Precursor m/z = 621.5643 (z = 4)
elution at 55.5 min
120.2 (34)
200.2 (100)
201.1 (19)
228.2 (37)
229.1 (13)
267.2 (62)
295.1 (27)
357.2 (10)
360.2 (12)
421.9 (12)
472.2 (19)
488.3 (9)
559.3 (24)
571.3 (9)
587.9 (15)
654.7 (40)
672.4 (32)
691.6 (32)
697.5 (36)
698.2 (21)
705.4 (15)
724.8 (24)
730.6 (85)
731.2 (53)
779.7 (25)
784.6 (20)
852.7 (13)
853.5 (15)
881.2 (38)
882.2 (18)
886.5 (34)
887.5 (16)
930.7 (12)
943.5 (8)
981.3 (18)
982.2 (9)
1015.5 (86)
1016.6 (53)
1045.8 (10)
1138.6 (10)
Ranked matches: {"FFVETVGHYSLFLTHSEKGER": 0.99}
PTMs: none
Molecular formula: C115H167N29O33
Monoisotopic mass: 2482.2281 Da
Mass error: -0.0 ppm
Intensity explained: 42%
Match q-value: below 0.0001
Protein's organism: Mus musculus
Precursor neutral mass: 2482.228 Da
Ion assignments:
120.2 (34) [F immonium]
200.2 (100) [unknown]
201.1 (19) [unknown]
228.2 (37) [unknown]
229.1 (13) [unknown]
267.2 (62) [a2]
295.1 (27) [b2]
357.2 (10) [unknown]
360.2 (12) [unknown]
421.9 (12) [y7++]
472.2 (19) [y4-NH3 or y8++]
488.3 (9) [unknown]
559.3 (24) [unknown]
571.3 (9) [unknown]
587.9 (15) [y15+++ or b15-H2O+++]
654.7 (40) [y17+++]
672.4 (32) [unknown]
691.6 (32) [unknown]
697.5 (36) [y18+++]
698.2 (21) [unknown]
705.4 (15) [y6 or b6-H2O]
724.8 (24) [unknown]
730.6 (85) [y19+++]
731.2 (53) [unknown]
779.7 (25) [y20+++]
784.6 (20) [unknown]
852.7 (13) [y14++]
853.5 (15) [unknown]
881.2 (38) [y15++]
882.2 (18) [unknown]
886.5 (34) [unknown]
887.5 (16) [unknown]
930.7 (12) [y16++]
943.5 (8) [y8]
981.3 (18) [y17++]
982.2 (9) [unknown]
1015.5 (86) [unknown]
1016.6 (53) [unknown]
1045.8 (10) [y18++]
1138.6 (10) [unknown]

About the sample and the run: In terms of species, the sample is from Mus musculus. Nuclear extracts, anti-FLAG M2 magnetic bead IP, on-bead trypsin/LysC digestion, C18 StageTip desalting; nano-LC on 50 cm C18 column, 100 min gradient, Orbitrap Fusion with HCD fragmentation and ion trap MS2; label-free quantification. Conditions of this sample: strain: TX1072 female embryonic stem cell line or derived clone; material: embryonic stem cell nuclear extract; extract: anti-FLAG immunoprecipitation, on-bead digest. Enzyme used for proteolysis: trypsin. Instrument = Orbitrap Fusion; fragmentation = HCD. Fragment m/z values are accurate only to about 0.5.